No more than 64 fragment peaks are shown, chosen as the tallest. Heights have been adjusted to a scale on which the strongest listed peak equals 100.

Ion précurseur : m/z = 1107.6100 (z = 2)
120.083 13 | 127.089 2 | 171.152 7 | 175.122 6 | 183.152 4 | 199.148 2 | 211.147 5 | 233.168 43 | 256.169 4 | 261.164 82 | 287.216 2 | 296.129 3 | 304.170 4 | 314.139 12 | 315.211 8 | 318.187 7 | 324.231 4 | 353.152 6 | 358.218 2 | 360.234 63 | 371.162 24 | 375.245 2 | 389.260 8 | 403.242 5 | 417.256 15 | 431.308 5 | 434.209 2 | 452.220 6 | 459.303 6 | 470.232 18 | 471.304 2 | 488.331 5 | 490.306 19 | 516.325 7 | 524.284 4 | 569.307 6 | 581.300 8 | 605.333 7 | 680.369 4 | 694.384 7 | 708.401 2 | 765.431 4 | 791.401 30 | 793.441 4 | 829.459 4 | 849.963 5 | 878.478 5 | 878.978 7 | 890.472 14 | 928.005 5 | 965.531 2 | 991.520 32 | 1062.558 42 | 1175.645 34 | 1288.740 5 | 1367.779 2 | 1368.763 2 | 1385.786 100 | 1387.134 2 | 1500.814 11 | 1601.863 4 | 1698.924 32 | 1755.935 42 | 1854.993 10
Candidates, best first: {"FIVVGPTDPILATVGEN[Deamidated]TTLR": "99%"}
Modifications: deamidation on N17
Chemical formula: C100H164N24O32
Calculated mass: 2213.1943 Da
Mass error: +5.0 ppm
Cleavages seen: 17 of 20
From protein: Butyrophilin subfamily 2 member A1 (BTN2A1, Q7KYR7)
Neutral mass: 2213.205 Da
Order taken from the database: F1-I2, G15-E16, T19-L20
Ions assigned:
175.12  y(1) +R
389.26  y(3) +TL
490.31  y(4) +T
605.33  y(5) +N[Deamidated]
791.40  y(7) +GE
890.47  y(8) +V
991.52  y(9) +T
1062.56  y(10) +A
1175.65  y(11) +L
1288.74  y(12) +I
1385.79  y(13) +P
1500.81  y(14) +D
1601.86  y(15) +T
1698.92  y(16) +P
849.96  y(16) 2+
1755.94  y(17) +G
878.48  y(17) 2+
928.01  y(18) 2+ +V
261.16  b(2) +FI
360.23  b(3) +V
459.30  b(4) +V
516.33  b(5) +G
829.46  b(8) +PTD
1367.78  y(13)-H2O
1368.76  y(13)-NH3
233.17  a(2)
431.31  a(4)
488.33  a(5)
171.15  int(VV-CO)
183.15  int(PI-CO)
199.15  int(VV)
211.15  int(PI)
256.17  int(VVG)
296.13  int(PTD-H2O)
314.14  int(PTD)
324.23  int(PIL)
371.16  int(GPTD)
524.28  int(PTDPI)
120.08  Imm-F
878.98  y(17) 2+ isotope

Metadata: Sample source (organism): Homo sapiens. These are HCD spectra.